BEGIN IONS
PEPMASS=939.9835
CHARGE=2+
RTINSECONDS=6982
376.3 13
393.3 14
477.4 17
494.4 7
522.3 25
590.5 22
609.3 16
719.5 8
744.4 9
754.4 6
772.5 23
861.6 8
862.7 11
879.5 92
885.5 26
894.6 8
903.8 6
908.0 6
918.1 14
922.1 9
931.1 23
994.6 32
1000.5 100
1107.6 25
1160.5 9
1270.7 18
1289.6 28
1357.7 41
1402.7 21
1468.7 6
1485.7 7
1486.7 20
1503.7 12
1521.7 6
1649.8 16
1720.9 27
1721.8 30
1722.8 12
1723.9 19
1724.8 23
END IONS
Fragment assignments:
y(1)+ +K[TMT6plex] 376.3
y(2)+ +T 477.4
y(3)+ +L 590.5
y(4)+ +E 719.5
y(5)+ +C[Carbamidomethyl] 879.5
y(6)+ +D 994.6
y(7)+ +L 1107.6
y(8)+ +Y 1270.7
y(9)+ +S 1357.7
y(10)+ +E 1486.7
b(1)+ +[TMT6plex]-Y 393.3
b(2)+ +E 522.3
b(3)+ +S 609.3
b(4)+ +Y 772.5
b(5)+ +L 885.5
b(6)+ +D 1000.5
b(7)+ +C[Carbamidomethyl] 1160.5
b(8)+ +E 1289.6
b(9)+ +L 1402.7
b(10)+ +T 1503.7
y(5)-H2O+ 861.6
y(10)-H2O+ 1468.7
b(4)-H2O+ 754.4
b(10)-H2O+ 1485.7
a(2)+ 494.4
a(4)+ 744.4
p-H2O++ 931.1
Likeliest peptide: [TMT6plex]-YESYLDC[Carbamidomethyl]ELTK[TMT6plex]
Chance of being right: 99%
PTMs: a TMT 6/10/11-plex tag on the N-terminus, carbamidomethylation on C7 and a TMT 6/10/11-plex tag on K11 | Elemental formula: C78[13C]8H133N15[15N]2O27S | Calculated mass: 1877.9487 Da | Bond coverage: 10 of 10 | Protein match: Phosphatidylinositol 4,5-bisphosphate 3-kinase catalytic subunit delta isoform (PIK3CD, O00329) | Protein positions: 621-631 | Protein's organism: Homo sapiens | Order taken from the database: none

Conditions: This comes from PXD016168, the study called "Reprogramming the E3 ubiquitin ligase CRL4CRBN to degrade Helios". The biological source of the sample is Homo sapiens. Sample details: run type: fraction series; strain: Jurkat; material: cells; health: T-cell acute lymphoblastic leukemia cell line; time: 4 hours; tmt channels: vehicle (DMSO) x3, ALV1 1 µM, ALV2 1 µM; fraction: 9. Protease for the digest: trypsin. The peptide ions were fragmented by CID; the mass spectrometer was Orbitrap Fusion Lumos. Fragment masses are of low resolution, good to about 0.5 m/z.